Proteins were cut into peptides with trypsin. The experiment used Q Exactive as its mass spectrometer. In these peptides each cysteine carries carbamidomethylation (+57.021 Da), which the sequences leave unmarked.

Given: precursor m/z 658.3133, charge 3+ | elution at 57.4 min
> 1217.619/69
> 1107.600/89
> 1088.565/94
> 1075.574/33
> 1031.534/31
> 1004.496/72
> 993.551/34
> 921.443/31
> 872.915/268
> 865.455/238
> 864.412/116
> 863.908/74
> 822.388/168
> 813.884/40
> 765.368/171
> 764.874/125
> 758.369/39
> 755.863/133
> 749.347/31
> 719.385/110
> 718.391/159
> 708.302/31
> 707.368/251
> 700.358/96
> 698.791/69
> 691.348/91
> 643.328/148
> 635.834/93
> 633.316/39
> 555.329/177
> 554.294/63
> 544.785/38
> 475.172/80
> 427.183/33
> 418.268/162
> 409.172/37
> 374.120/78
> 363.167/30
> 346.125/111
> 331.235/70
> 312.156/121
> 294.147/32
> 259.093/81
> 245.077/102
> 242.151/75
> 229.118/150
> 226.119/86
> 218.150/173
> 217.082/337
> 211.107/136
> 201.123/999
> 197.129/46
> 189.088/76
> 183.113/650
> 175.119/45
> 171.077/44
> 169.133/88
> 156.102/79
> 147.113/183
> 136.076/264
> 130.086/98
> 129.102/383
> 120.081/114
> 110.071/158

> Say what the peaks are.
147.113 -> y1, 218.150 -> y2, 331.235 -> y3, 418.268 -> y4, 555.329 -> y5, 718.391 -> y6, 865.455 -> y7, 993.551 -> y8, 1107.600 -> y9, 554.294 -> y9++, 635.834 -> y10++, 700.358 -> y11++, 764.874 -> y12++, 822.388 -> y13++, 872.915 -> y14++, 229.118 -> b2, 129.102 -> y1-H2O, 130.086 -> y1-NH3, 691.348 -> y11-H2O++, 755.863 -> y12-H2O++, 813.884 -> y13-NH3++, 863.908 -> y14-H2O++, 864.412 -> y14-NH3++, 211.107 -> b2-H2O, 312.156 -> b3-H2O, 427.183 -> b4-H2O, 201.123 -> a2, 189.088 -> int TD-CO, 217.082 -> int TD, 245.077 -> int DE, 259.093 -> int EE, 346.125 -> int TDE, 374.120 -> int DEE, 475.172 -> int TDEE, 110.071 -> imm(H), 120.081 -> imm(F), 136.076 -> imm(Y)

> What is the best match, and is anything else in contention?
1) EVTDEEYNKFYHSLAK (prob. 99%)

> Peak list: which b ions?
b2.

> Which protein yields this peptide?
Endoplasmin homolog (LOC101265819, A0A3Q7GBI5), residues 358 to 373.

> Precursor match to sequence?
The theoretical m/z is 658.3144, which gives an error of -1.7 ppm.

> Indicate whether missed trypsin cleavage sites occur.
After K9; 1 in total.